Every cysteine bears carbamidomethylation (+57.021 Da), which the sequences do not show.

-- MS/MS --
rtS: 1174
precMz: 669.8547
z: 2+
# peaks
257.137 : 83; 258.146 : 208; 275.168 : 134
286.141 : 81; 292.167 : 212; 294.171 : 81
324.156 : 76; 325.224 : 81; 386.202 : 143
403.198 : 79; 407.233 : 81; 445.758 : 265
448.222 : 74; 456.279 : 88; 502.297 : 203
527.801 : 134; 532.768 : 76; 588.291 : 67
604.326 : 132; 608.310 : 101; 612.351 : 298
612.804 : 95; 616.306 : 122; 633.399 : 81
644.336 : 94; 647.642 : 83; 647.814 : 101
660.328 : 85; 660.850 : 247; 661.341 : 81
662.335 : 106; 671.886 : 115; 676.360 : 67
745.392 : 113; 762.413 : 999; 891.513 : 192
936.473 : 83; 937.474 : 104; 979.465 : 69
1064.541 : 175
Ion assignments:
- 275.168: y_2
- 502.297: y_4
- 762.413: y_6
- 445.758: y_7^2+
- 612.351: y_10^2+
- 286.141: b_3
- 936.473: b_8
- 1064.541: b_9
- 532.768: b_9^2+
- 386.202: y_3-NH3
- 745.392: y_6-NH3
- 588.291: b_10-NH3^2+
- 258.146: a_3
- 660.850: prec-H2O^2+
- 661.341: prec-NH3^2+
- 292.167: int(YK)
- 616.306: int(PYVQQ)
Rank 1: DGLYKPYVQQK [high, 99%]
Theoretical neutral mass: 1337.6980 Da
Error: -2.3 ppm
Matched intensity: 61%
Observed mass: 1337.695 Da
Order taken from the database: G2-L3, P6-Y7, Q10-K11

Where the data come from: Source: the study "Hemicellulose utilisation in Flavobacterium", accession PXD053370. The sample was obtained from Flavobacterium sp. F52. The digestion used trypsin. Recorded on Orbitrap Fusion.